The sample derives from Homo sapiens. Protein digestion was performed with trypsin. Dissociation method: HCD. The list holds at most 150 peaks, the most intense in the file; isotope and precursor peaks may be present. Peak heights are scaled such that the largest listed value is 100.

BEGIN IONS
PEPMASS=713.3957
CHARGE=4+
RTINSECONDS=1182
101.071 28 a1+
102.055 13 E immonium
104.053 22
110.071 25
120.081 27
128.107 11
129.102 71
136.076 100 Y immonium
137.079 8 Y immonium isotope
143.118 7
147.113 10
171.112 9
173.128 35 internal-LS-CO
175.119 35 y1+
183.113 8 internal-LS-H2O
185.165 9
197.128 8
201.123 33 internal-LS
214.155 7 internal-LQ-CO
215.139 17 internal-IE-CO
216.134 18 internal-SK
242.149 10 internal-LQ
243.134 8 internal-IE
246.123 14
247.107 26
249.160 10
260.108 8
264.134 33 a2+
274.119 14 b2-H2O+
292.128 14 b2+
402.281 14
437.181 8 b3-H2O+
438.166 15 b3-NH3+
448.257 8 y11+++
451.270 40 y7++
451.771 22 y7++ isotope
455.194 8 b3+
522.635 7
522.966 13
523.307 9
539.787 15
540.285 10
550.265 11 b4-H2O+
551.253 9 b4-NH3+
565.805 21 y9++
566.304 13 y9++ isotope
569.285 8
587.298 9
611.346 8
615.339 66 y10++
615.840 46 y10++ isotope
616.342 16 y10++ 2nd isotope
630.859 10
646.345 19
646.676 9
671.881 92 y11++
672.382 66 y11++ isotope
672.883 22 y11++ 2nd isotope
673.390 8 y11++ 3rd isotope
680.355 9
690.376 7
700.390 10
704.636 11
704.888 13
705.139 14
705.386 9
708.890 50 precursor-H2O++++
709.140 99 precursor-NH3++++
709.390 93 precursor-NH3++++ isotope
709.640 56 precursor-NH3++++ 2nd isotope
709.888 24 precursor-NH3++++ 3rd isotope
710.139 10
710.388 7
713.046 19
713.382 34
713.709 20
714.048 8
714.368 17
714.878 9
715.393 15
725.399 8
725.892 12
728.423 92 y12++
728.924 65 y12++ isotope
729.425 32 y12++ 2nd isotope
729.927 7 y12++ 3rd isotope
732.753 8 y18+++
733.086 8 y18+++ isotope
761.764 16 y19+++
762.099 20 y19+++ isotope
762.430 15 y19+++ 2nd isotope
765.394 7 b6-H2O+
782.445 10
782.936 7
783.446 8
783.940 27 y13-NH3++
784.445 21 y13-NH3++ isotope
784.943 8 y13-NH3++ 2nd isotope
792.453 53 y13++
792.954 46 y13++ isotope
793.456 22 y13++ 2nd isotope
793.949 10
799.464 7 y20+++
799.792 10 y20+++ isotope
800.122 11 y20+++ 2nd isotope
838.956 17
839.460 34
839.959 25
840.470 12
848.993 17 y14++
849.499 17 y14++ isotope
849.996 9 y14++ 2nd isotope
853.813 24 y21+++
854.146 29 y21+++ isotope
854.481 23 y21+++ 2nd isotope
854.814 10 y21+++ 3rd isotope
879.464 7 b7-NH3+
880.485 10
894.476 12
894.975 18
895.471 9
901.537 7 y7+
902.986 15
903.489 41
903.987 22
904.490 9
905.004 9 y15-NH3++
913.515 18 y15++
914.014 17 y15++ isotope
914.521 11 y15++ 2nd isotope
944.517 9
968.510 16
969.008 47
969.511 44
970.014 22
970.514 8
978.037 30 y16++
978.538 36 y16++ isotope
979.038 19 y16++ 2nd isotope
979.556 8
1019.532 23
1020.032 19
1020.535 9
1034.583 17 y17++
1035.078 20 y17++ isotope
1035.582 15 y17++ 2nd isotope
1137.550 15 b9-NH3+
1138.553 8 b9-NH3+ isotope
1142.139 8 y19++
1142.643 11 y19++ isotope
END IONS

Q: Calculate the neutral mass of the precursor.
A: 2849.554 Da, where the mass equals 4 times (m/z − 1.00728).

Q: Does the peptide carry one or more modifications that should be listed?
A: Negative.

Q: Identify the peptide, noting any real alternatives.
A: QYYLSKIEELQLIVNDKSQNLRR [near certain]

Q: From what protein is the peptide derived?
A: 26S proteasome regulatory subunit 8 (PSMC5, P62195), residues 22 to 44.

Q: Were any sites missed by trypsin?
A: The chain stayed uncut after K6, K17 and R22, which makes 3.